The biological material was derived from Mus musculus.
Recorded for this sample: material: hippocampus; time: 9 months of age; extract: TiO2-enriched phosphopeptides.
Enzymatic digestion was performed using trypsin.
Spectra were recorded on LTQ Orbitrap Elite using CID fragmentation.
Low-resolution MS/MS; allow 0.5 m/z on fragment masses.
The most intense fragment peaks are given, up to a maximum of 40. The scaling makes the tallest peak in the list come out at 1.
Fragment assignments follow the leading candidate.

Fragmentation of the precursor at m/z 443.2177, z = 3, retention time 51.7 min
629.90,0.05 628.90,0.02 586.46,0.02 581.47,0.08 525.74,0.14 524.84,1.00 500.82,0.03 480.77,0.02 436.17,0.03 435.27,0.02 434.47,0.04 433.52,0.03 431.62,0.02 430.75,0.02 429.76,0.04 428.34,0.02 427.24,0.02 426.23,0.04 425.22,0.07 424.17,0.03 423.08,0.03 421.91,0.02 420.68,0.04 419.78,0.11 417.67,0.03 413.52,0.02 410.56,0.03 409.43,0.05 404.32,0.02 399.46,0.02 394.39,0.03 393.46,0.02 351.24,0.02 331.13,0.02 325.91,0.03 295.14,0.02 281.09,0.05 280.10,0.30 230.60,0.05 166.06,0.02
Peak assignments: none made
Proposed peptides:
- LDGS[Phospho]SKISERR - doubtful, 25%
- LDGSSKIS[Phospho]ERR - doubtful, 15%
- LDGSS[Phospho]KISERR - doubtful, 15%
- another sequence or form - tentative, 45%
Precursor neutral mass: 1326.631 Da